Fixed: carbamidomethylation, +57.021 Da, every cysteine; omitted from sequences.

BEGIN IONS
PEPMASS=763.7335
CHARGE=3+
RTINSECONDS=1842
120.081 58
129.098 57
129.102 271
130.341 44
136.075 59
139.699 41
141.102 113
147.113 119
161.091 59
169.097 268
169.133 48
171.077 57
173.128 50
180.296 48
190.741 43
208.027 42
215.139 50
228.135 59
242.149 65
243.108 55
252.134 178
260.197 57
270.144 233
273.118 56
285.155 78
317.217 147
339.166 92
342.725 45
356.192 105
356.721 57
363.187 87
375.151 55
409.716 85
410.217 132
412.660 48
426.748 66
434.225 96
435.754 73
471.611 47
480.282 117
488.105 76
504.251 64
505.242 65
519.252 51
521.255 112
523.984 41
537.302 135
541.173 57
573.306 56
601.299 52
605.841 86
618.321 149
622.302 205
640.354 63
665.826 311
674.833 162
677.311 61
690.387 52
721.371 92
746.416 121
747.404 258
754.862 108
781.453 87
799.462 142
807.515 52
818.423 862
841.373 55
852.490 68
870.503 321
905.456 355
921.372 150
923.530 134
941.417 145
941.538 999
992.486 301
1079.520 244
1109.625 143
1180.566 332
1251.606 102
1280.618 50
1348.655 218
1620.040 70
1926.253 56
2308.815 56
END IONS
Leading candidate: KIQQTLSAAPATSSSPVTSASEK - almost certain, 99%
PTMs: none
Theoretical neutral mass: 2288.1860 Da
Error: -3.2 ppm
Matched intensity: 66%
Bonds covered: 16 of 22
Protein match: Elongation factor 1-delta-like isoform X1 (LOC116290423, A0A6P8HL25)
Neutral mass: 2288.179 Da
What each peak is:
129.102 y1-H2O+
141.102 internal AP-CO
147.113 y1+
169.097 internal AP
215.139 internal TL
242.149 internal IQ
252.134 internal PAT-H2O
270.144 internal PAT
356.721 b6++
363.187 y3+
375.151 internal SASE
409.716 y8++
426.748 b8-H2O++
434.225 y4+
435.754 b8++
521.255 y5+
605.841 b12++
622.302 y6+
640.354 b13-H2O++
665.826 y14-H2O++
674.833 y14++
721.371 y7+
781.453 b7-H2O+
799.462 b7+
818.423 y8+
852.490 b8-H2O+
870.503 b8+
905.456 y9+
923.530 b9-H2O+
941.538 b9+
992.486 y10+
1079.520 y11+
1109.625 b11+
1180.566 y12+
1251.606 y13+
1348.655 y14+

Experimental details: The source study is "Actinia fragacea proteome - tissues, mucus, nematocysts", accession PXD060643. The origin of the sample is Actinia fragacea. The sample: material: nematocysts; extract: SDT buffer protein extract, trypsin digest. Cleavage enzyme: trypsin. The mass spectrometer was Q Exactive HF.